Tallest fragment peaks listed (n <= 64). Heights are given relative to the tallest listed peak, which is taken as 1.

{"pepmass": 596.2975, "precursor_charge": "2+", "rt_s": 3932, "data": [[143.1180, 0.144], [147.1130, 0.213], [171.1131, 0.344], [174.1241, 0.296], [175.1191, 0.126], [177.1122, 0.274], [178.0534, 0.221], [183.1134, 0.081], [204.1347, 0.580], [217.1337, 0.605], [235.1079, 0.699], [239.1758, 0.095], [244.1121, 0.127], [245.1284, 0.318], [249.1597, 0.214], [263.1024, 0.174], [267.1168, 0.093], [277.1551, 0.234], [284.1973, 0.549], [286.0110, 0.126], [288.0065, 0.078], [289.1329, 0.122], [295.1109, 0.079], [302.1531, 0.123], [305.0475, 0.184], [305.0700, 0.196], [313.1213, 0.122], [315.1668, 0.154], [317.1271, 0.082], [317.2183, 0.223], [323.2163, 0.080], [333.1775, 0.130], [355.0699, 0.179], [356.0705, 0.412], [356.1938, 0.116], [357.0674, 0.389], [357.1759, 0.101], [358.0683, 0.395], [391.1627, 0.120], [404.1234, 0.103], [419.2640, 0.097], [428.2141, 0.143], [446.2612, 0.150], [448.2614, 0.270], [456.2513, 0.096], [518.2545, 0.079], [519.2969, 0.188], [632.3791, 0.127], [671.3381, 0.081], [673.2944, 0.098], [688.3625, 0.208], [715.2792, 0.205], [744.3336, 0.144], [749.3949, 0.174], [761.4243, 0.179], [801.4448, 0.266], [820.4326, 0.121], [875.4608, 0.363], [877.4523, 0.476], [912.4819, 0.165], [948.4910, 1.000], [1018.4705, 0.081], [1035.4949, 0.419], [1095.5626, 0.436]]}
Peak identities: y1 at 147.11, y2 at 204.13, y3 at 317.22, y4 at 448.26, y5 at 519.30, y6 at 632.38, y7 at 761.42, y8 at 875.46, y9 at 1035.49, y9++ at 518.25, b2 at 317.13, b5 at 673.29, b6 at 744.33, y9-NH3 at 1018.47, a2 at 289.13, int(MLG) at 302.15, int(NEL) at 357.18, int(C(cam)NE) at 404.12, int(NELA) at 428.21
Matches:
1. (cam)-VC(cam)NELAMLGK	fairly confident, 85%
Modified residues: carbamidomethylation on the N-terminus and carbamidomethylation on C2
Precursor mass error: +1.4 ppm
Bonds covered: 9 of 9
From protein: Vitamin D-binding protein (Gc, P21614)
Protein's organism: Mus musculus
Residues the ladder does not order: none

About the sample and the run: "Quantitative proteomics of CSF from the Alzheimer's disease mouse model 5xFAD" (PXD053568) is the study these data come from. The sample derives from Mus musculus. Recorded for this sample: material: cerebrospinal fluid. Digestion of the proteins employed trypsin. How were the spectra acquired? On Q Exactive HF, using HCD.